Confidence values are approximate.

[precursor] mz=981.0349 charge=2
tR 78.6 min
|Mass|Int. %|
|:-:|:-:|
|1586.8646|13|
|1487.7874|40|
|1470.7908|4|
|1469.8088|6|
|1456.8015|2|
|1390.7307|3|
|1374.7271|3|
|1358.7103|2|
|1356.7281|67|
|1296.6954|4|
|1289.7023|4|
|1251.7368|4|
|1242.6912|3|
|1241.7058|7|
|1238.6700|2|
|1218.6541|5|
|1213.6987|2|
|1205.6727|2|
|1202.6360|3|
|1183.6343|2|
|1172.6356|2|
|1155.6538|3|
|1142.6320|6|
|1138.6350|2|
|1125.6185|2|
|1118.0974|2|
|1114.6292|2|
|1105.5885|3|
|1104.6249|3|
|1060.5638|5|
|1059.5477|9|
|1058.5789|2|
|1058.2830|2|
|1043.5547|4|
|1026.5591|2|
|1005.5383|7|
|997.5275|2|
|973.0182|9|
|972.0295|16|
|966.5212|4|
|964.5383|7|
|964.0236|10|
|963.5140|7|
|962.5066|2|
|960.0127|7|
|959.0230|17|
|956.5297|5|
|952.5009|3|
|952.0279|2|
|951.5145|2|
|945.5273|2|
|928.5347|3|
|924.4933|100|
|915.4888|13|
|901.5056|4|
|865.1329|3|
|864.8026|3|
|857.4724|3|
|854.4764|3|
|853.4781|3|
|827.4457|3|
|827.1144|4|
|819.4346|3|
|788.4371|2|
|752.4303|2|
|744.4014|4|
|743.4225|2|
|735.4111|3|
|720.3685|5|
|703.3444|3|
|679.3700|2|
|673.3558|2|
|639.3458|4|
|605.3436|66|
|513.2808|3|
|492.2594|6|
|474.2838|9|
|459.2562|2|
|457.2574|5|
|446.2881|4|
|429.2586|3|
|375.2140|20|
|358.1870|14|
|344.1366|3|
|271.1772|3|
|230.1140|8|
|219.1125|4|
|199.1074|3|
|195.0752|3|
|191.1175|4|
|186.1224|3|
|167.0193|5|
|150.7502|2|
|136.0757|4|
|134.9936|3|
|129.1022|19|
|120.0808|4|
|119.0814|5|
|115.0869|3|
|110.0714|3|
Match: AFRVPTANVSVVDLTCRL
Match confidence: near certain, 99%
Lower-ranked matches: none found
Modifications: none; Precursor mass error: -0.6 ppm; Cleavages seen: 15 of 17; Protein match: Glyceraldehyde-3-phosphate dehydrogenase (GAPDH, P04406); Species: Homo sapiens
Matched peaks: 120.0808 -> F immonium, 191.1175 -> a2, 199.1074 -> int PT, 219.1125 -> b2, 271.1772 -> y2-NH3, 358.1870 -> b3-NH3, 375.2140 -> b3, 446.2881 -> a4, 457.2574 -> b4-NH3, 474.2838 -> b4, 492.2594 -> y4, 513.2808 -> b10-H2O++, 605.3436 -> y5, 703.3444 -> y6-NH3, 720.3685 -> y6, 735.4111 -> b14++, 743.4225 -> b7, 744.4014 -> y14++, 819.4346 -> y7, 857.4724 -> b8, 915.4888 -> b17++, 928.5347 -> a9, 945.5273 -> y17++, 956.5297 -> b9, 972.0295 -> prec-H2O++, 1005.5383 -> y9, 1043.5547 -> b10, 1104.6249 -> y10, 1125.6185 -> b11-NH3, 1142.6320 -> b11, 1213.6987 -> a12, 1218.6541 -> y11, 1241.7058 -> b12, 1289.7023 -> y12, 1356.7281 -> b13, 1390.7307 -> y13, 1469.8088 -> b14, 1487.7874 -> y14, 1586.8646 -> y15

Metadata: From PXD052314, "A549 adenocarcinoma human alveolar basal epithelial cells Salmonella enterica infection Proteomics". The study covers Escherichia coli and Homo sapiens. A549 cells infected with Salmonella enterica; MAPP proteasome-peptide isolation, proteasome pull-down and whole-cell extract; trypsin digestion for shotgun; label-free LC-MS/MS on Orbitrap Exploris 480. Recorded for this sample: strain: A549; material: cells. Prep note: protease digestion skipped. Note that the data were acquired on Orbitrap Exploris 480 with HCD fragmentation.